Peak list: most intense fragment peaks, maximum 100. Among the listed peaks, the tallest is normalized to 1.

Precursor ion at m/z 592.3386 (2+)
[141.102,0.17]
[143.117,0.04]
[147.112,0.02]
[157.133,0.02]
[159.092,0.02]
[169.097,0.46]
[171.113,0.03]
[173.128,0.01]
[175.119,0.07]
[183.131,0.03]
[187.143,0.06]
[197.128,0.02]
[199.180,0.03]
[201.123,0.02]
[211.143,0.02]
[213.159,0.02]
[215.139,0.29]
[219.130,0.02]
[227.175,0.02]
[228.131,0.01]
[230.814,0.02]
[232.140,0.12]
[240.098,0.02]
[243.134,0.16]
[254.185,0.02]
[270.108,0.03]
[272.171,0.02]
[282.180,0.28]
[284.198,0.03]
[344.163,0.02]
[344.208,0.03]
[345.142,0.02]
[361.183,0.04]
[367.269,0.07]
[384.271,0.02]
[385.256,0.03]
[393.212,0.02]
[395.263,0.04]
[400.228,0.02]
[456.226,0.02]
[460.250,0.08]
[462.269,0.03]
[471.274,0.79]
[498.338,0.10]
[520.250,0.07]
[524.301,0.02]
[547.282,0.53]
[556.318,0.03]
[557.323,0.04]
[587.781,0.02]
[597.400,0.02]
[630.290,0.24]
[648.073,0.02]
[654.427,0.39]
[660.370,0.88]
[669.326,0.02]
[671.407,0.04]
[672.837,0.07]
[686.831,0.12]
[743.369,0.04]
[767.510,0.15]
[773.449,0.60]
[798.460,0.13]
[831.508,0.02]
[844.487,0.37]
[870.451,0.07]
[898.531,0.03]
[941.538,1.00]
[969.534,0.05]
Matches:
* LEPAILSVEGR (99%)
Modified residues: none | Molecular formula: C52H90N14O17 | Theoretical neutral mass: 1182.6608 Da | Error: +1.5 ppm | From protein: Probable pre-mRNA-splicing factor ATP-dependent RNA helicase DEAH9 (At4g18465, F4JRJ6) | Location: 232-242 | Taxon: Arabidopsis thaliana | Measured neutral mass: 1182.663 Da | Order not shown by the fragments: L1-E2
Annotation: 141.102 [PA-CO internal], 169.097 [PA internal], 173.128 [LS-CO internal], 175.119 [y1], 199.180 [IL-CO internal], 201.123 [LS internal], 215.139 [a2], 227.175 [IL internal], 232.140 [y2], 243.134 [b2], 282.180 [PAI internal], 361.183 [y3], 393.212 [b4-H2O], 395.263 [PAIL internal], 460.250 [y4], 462.269 [y9-H2O(2+)], 471.274 [y9(2+)], 547.282 [y5], 660.370 [y6], 773.449 [y7], 844.487 [y8], 941.538 [y9]

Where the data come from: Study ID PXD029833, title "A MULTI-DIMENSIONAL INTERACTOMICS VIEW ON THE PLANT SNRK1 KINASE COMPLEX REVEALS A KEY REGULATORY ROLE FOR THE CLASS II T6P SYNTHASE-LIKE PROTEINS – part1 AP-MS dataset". Derived from Arabidopsis thaliana. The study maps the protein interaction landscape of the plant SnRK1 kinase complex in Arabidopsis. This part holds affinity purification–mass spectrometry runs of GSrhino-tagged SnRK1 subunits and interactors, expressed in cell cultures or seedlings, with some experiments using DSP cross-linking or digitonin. Proteins were cut into peptides with trypsin.